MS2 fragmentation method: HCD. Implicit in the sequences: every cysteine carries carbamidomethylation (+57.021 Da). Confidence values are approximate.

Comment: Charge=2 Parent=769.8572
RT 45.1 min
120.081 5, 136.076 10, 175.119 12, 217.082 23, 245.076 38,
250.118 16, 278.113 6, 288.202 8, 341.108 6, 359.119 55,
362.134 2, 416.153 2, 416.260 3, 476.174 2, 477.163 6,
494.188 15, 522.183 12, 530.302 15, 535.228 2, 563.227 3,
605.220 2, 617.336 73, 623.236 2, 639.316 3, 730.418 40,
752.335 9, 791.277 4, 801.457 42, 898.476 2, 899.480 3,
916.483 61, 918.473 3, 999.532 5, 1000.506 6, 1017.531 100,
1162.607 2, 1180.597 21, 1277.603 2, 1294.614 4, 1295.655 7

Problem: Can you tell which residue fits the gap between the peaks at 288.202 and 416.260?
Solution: Taking the difference yields 128.058, in agreement with glutamine (Q), residue mass 128.059.

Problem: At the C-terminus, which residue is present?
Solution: R, that is, arginine.

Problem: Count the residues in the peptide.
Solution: A total of 13 residues.

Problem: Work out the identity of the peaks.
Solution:
| m/z | ion |
|---|---|
| 175.12 | y1 +R |
| 288.20 | y2 +L |
| 416.26 | y3 +Q |
| 530.30 | y4 +N |
| 617.34 | y5 +S |
| 730.42 | y6 +L |
| 801.46 | y7 +A |
| 916.48 | y8 +D |
| 1017.53 | y9 +T |
| 1180.60 | y10 +Y |
| 245.08 | b2 +DE |
| 359.12 | b3 +N |
| 522.18 | b4 +Y |
| 623.24 | b5 +T |
| 898.48 | y8-18 |
| 999.53 | y9-18 |
| 1000.51 | y9-17 |
| 1277.60 | y11-17 |
| 639.32 | y11-17^2 |
| 341.11 | b3-18 |
| 605.22 | b5-18 |
| 791.28 | b7-18 |
| 217.08 | a2 |
| 494.19 | a4 |
| 250.12 | internal NY-28 |
| 278.11 | internal NY |
| 136.08 | immonium Y |

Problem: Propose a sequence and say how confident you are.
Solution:
1) DENYTDALSNQLR	99%

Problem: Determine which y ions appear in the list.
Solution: y1, y2, y3, y4, y5, y6, y7, y8, y9 and y10.